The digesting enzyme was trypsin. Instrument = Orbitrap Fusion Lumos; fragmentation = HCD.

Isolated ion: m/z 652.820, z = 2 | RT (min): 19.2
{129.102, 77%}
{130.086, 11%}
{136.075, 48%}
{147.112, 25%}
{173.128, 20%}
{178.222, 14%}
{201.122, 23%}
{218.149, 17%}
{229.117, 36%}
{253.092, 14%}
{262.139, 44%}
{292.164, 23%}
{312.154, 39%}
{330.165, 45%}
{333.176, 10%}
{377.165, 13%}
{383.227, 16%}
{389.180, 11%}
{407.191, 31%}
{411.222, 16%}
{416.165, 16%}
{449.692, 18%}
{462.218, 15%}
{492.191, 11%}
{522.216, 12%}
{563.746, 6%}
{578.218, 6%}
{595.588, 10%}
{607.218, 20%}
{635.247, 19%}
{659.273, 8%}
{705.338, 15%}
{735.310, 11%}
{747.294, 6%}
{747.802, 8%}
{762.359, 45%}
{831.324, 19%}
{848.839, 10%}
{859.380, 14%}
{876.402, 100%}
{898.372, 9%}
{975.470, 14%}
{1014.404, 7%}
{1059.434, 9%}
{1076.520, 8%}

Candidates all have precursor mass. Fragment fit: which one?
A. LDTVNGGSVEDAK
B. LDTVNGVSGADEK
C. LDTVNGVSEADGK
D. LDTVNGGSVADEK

Candidate A. How many b and y ions match? 11 for A, 9 for B, 8 for C and 9 for D.

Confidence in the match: confident, 99%
Annotation:
mz,ion
129.102,y1-H2O
130.086,y1-NH3
147.112,y1
201.122,a2
218.149,y2
229.117,b2
312.154,b3-H2O
330.165,b3
333.176,y3
411.222,b4-H2O
462.218,y4
705.338,y7
762.359,y8
859.380,y9-NH3
876.402,y9
975.470,y10
1076.520,y11